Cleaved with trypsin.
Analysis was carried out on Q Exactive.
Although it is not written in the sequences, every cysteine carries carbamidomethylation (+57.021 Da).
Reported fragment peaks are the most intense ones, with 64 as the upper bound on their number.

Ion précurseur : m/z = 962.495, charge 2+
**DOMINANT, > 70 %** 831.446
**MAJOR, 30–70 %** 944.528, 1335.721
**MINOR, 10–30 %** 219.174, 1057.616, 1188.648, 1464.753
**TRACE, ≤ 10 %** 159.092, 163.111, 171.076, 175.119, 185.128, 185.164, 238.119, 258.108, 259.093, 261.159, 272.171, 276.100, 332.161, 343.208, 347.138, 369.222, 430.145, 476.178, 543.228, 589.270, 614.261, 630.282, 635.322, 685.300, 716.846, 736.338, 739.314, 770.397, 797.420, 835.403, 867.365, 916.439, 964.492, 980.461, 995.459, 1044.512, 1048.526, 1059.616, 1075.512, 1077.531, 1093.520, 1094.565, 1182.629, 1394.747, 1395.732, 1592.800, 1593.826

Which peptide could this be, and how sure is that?
LAM(+15.99)QEFMILPVGAANFR (confidence 0.99)

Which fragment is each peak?
y(1) 175.119; b(2) 185.128; QE internal 258.108; M(+15.99)Q internal 276.100; b(3) 332.161; AM(+15.99)Q internal 347.138; AM(+15.99)QE internal 476.178; b(5) 589.270; y(6) 635.322; b(6) 736.338; y(8) 831.446; b(7) 867.365; y(9) 944.528; b(8) 980.461; y(10) 1057.616; b(9)-H2O 1075.512; y(11) 1188.648; y(12) 1335.721; y(13) 1464.753; y(14) 1592.800

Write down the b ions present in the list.
b2, b3, b5, b6, b7 and b8.

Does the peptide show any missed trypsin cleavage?
None present.

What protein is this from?
Alpha-enolase (ENO1, P06733), residues 163 to 179.

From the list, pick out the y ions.
y1, y6, y8, y9, y10, y11, y12, y13 and y14.